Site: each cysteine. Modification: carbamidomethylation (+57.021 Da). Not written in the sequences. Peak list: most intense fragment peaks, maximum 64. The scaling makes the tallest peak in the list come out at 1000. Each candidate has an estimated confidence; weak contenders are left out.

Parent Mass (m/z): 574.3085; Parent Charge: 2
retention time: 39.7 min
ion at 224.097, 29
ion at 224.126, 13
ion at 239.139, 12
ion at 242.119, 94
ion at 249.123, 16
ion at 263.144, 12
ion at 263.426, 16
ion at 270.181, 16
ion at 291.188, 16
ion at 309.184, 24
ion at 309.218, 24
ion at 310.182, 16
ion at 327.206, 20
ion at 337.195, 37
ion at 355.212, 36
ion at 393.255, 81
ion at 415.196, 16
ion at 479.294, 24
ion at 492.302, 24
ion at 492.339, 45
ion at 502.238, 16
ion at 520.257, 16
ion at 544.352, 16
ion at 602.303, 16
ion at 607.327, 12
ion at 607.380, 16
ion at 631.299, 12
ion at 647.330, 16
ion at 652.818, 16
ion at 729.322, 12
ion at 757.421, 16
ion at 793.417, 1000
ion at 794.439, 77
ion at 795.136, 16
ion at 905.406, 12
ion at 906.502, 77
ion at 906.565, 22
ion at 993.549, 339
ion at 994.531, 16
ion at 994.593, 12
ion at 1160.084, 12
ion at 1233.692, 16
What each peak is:
393.255 → y3 +FVK
492.302 → y4 +V
607.327 → y5 +D
793.417 → y6 +W
906.502 → y7 +I
993.549 → y8 +S
242.119 → b3 +GPS
224.097 → b3-H2O
337.195 → b4-H2O
415.196 → IWD internal
Call: GPSIWDVFVK
Reliability: high, 99%
Also possible: nothing close
Mass error: -4.3 ppm
Cleavages seen: 6 of 9
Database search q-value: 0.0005
Measured neutral mass: 1146.602 Da
Order not shown by the fragments: G1-P2, F8-K10

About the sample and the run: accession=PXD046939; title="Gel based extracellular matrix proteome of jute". The sample derives from Corchorus olitorius. Sample conditions: strain: O-4; material: seedling. Peptides were produced with trypsin as the protease. Spectra were acquired on TripleTOF 6600.